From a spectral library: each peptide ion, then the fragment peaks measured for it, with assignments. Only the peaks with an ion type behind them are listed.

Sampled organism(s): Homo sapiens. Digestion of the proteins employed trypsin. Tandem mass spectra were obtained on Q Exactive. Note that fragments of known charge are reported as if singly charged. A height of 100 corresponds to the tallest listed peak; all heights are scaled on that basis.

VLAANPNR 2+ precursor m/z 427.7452
[143.082,2] = internal-AA
[157.132,2] = internal-LA-CO
[158.092,2] = y1-NH3
[175.118,8] = y1
[185.127,2] = internal-LA
[185.164,37] = a2
[212.101,4] = internal-NP
[213.158,14] = b2
[284.195,2] = b3
[369.190,3] = y3-NH3
[386.212,8] = y3
[483.230,2] = y4-NH3
[500.259,8] = y4
[571.287,21] = y5
[642.329,100] = y6
[755.414,16] = y7
ID confidence: 99%

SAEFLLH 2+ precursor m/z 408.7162
[156.076,100] = y1
[159.076,45] = b2
[173.091,7] = internal-AE-CO
[201.086,8] = internal-AE
[233.164,8] = internal-FL-CO
[249.121,10] = internal-EF-CO
[251.149,8] = y2-H2O
[261.158,8] = internal-FL
[269.159,50] = y2
[277.117,25] = internal-EF
[288.117,9] = b3
[348.154,2] = internal-AEF
[372.190,8] = internal-EFL-H2O
[382.242,20] = y3
[390.199,16] = internal-EFL
[529.310,32] = y4
[640.340,20] = y5-H2O
[658.354,35] = y5
[729.395,7] = y6
ID confidence: 99%

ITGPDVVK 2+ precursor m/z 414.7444
[147.112,6] = y1
[155.081,2] = internal-GP
[187.143,37] = a2
[213.085,4] = internal-PD
[215.138,17] = b2
[246.180,8] = y2
[270.108,14] = internal-GPD
[279.169,2] = y5++
[312.154,7] = internal-PDV
[345.249,4] = y3
[369.175,11] = internal-GPDV
[371.156,2] = internal-TGPD
[411.222,2] = internal-PDVV
[460.275,2] = y4
[557.328,12] = y5
[614.349,92] = y6
[715.396,100] = y7
ID confidence: 99%

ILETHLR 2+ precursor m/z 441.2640
[175.118,13] = y1
[199.180,40] = a2
[215.138,15] = internal-LE-CO
[223.155,4] = internal-HL-CO
[227.174,12] = b2
[243.132,6] = internal-LE
[251.149,5] = internal-HL
[288.204,3] = y2
[384.722,19] = y6++
[425.260,10] = y3
[526.308,28] = y4
[637.334,8] = y5-H2O
[655.349,100] = y5
[768.429,53] = y6
ID confidence: 99%